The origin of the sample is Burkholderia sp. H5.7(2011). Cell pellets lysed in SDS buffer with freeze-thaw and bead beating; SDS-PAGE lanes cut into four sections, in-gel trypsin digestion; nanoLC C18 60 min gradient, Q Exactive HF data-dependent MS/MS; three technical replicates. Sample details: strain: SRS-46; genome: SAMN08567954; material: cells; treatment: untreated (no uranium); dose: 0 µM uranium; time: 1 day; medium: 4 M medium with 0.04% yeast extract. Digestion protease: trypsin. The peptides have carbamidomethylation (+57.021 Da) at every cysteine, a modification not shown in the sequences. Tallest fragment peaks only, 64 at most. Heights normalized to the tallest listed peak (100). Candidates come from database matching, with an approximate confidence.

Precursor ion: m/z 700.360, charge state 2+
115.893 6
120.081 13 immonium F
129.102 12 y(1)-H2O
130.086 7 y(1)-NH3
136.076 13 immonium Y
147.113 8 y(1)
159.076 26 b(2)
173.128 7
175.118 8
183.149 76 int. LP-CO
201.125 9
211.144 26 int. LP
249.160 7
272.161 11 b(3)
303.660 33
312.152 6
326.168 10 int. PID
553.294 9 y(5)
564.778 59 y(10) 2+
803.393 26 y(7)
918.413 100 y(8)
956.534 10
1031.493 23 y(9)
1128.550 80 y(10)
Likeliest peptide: TGLPIDSYFSATK [near certain, 99%]
Mods: none
Elemental formula: C64H98N14O21